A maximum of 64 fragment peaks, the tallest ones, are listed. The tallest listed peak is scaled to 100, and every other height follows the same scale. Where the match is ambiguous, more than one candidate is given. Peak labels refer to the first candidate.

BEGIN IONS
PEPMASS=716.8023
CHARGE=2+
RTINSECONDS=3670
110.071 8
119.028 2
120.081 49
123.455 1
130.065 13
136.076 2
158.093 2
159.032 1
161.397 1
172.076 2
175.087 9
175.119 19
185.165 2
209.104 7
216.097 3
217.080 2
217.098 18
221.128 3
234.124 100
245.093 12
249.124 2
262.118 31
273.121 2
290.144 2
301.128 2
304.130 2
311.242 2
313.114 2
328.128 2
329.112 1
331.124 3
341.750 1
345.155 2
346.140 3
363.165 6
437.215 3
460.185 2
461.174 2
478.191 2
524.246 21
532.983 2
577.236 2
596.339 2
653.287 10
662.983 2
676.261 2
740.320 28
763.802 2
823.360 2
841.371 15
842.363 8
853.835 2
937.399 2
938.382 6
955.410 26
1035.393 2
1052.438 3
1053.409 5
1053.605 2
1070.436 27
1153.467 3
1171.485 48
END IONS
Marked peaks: y1 = 175.119, y2 = 290.144, y3 = 437.215, y4 = 524.246, y5 = 653.287, y6 = 740.320, y7 = 841.371, y8 = 955.410, y9 = 1070.436, y10 = 1171.485, b2 = 262.118, b3 = 363.165, b4 = 478.191, y1-17 = 158.093, y2-17 = 273.121, y7-18 = 823.360, y8-18 = 937.399, y8-17 = 938.382, y9-17 = 1053.409, y10-18 = 1153.467, y10-18^2 = 577.236, b2-17 = 245.093, b3-18 = 345.155, b3-17 = 346.140, b4-18 = 460.185, b6-17 = 676.261, a2 = 234.124, internal NT = 216.097, internal TD = 217.080, internal FT-28 = 221.128, internal FT = 249.124, internal TDN-18 = 313.114, internal TDN = 331.124, Imm-F = 120.081
Interpretation: NFTDNTSESFDR, 99%
Modified residues: none
Calculated mass: 1431.5903 Da
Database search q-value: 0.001
Neutral mass: 1431.590 Da
Order not shown by the fragments: N1-F2

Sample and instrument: Recorded for this sample: organism: Helicobacter pylori. The protease used was trypsin.